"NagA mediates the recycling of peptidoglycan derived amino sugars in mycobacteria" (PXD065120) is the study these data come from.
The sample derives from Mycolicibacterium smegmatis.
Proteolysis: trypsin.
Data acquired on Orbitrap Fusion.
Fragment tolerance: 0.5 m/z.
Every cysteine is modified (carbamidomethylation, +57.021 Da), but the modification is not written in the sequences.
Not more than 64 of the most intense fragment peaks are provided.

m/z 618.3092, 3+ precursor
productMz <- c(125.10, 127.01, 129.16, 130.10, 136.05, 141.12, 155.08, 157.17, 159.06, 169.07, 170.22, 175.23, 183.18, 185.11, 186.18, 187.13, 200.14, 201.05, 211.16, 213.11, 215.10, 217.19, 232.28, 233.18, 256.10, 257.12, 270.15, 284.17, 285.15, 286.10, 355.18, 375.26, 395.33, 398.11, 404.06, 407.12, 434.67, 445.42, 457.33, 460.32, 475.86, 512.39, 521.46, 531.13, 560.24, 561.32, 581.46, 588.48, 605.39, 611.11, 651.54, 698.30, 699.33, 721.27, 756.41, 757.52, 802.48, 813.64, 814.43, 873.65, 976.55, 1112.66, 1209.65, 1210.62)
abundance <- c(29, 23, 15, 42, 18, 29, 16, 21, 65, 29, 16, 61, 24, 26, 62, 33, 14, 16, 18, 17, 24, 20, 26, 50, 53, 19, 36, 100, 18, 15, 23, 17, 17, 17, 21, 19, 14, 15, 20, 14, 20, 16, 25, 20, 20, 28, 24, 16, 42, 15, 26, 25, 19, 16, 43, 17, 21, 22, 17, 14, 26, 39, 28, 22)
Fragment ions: 175.23 (y1 +R), 375.26 (y3 +TV), 561.32 (y4 +W), 698.30 (y5 +H), 813.64 (y6 +D), 521.46 (y8^2 +DI), 1112.66 (y9 +A), 1209.65 (y10 +P), 605.39 (y10^2), 404.06 (y10^3), 157.17 (y1-H2O), 256.10 (y2-H2O), 186.18 (a2), 407.12 (b7^2 or y6^2), 159.06 (immonium W), 1210.62 (y10+i)
Proposed peptide: NVPWFPADIDHWTVR
Assignment confidence: firm
Elemental formula: C88H121N23O22 | Share of listed intensity explained: 33% | Bond coverage: 8 of 14 | Residues the ladder does not order: N1-F5, D8-I9, T13-V14